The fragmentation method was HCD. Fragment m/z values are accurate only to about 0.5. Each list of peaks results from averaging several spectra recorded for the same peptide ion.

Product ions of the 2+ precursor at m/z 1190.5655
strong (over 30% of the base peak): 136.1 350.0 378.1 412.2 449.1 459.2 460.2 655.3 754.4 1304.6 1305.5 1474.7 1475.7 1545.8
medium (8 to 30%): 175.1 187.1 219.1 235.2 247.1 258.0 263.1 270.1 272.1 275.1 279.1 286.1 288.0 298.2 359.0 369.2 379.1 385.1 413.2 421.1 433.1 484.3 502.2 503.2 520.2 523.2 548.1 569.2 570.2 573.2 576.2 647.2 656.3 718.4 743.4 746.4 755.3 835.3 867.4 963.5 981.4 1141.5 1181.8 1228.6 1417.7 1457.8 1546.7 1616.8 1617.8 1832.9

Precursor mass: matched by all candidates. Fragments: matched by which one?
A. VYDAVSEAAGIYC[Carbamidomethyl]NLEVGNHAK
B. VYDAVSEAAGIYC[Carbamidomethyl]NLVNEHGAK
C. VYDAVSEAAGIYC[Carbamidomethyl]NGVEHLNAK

Selected: B, VYDAVSEAAGIYC[Carbamidomethyl]NLVNEHGAK. In terms of matched b and y ions, the counts are 16 for A, 19 for B and 15 for C.

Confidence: almost certain, 99%
Peak labels:
ion	m/z
imm Y	136.1
a2	235.2
b2	263.1
y3	275.1
a3	350.0
b3	378.1
b3 13C	379.1
y4	412.2
y4 13C	413.2
a4	421.1
b4	449.1
a5	520.2
y5-H2O	523.2
b5	548.1
y6	655.3
y6 13C	656.3
b7-H2O	746.4
y7	754.4
y7 13C	755.3
b8	835.3
y8	867.4
b10 or y9-H2O	963.5
y9	981.4
y10	1141.5
parent-H2O(2+)	1181.8
y11	1304.6
y11 13C	1305.5
y12	1417.7
y13	1474.7
y13 13C	1475.7
y14	1545.8
y14 13C	1546.7
y15	1616.8
y15 13C	1617.8
y17	1832.9